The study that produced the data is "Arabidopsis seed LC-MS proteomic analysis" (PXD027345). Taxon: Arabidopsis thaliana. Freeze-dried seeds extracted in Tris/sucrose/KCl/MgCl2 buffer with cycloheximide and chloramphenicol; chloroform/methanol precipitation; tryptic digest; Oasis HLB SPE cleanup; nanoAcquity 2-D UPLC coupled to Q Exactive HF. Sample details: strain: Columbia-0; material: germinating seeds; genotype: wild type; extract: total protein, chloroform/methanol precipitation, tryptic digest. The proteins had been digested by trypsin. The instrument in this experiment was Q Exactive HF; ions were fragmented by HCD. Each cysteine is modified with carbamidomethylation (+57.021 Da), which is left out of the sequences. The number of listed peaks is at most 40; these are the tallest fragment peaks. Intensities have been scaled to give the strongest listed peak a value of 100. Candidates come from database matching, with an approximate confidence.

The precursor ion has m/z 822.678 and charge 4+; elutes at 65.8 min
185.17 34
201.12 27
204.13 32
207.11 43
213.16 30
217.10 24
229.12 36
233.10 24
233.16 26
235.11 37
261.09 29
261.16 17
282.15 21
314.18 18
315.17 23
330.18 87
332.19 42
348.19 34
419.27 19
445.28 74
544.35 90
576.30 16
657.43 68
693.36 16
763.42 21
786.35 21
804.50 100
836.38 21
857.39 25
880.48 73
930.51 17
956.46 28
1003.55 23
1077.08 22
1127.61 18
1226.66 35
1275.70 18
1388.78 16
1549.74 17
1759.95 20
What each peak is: internal-LV-28 at 185.17; internal-SL at 201.12; y2 at 204.13; a2 at 207.11; internal-LV at 213.16; b2-18 at 217.10; internal-VE at 229.12; internal-EM-28 at 233.10; internal-FI-28 at 233.16; b2 at 235.11; internal-EM at 261.09; internal-FI at 261.16; y3-18 at 314.18; y3-17 at 315.17; b3-18 at 330.18; y3 at 332.19; b3 at 348.19; y4 at 445.28; y5 at 544.35; b5 at 576.30; y6 at 657.43; internal-PTTFFV at 693.36; y14(2+) at 763.42; y7 at 804.50; b7 at 836.38; y16(2+) at 880.48; y18(2+) at 1003.55; y19(2+) at 1077.08; y20(2+) at 1127.61; y22(2+) at 1226.66; y12 at 1275.70; y13 at 1388.78; y16 at 1759.95
Proposed sequence: FSLVEMEPTTFFVPHHLDADAVFIVLQGK
ID confidence: high, 99%
Not ruled out: -
Calculated mass: 3286.6737 Da
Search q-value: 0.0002
Order not shown by the fragments: F1-S2, V4-E5, M6-E7, P8-T9, F12-V13, P14-H15, D18-V22, G28-K29